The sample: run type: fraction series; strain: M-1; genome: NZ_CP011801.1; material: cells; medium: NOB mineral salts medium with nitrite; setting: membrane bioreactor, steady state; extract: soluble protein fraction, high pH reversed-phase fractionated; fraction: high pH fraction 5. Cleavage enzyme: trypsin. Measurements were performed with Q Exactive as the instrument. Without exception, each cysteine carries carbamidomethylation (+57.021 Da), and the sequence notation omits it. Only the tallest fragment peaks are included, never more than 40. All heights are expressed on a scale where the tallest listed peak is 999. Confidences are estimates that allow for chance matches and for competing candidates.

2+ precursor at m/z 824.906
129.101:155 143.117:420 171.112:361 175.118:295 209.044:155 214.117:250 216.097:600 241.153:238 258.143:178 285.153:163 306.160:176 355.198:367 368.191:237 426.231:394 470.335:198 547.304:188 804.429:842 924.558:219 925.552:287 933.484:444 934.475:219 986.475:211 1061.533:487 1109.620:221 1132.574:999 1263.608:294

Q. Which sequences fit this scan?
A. GLSQMAQEGTVQIMR
Match confidence: confident, 99%

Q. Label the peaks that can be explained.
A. 143.117 is a2, 171.112 is b2, 175.118 is y1, 216.097 is internal-SQ, 258.143 is b3, 306.160 is y2, 368.191 is b4-H2O, 547.304 is y4, 804.429 is y7, 933.484 is y8, 1061.533 is y9, 1132.574 is y10, 1263.608 is y11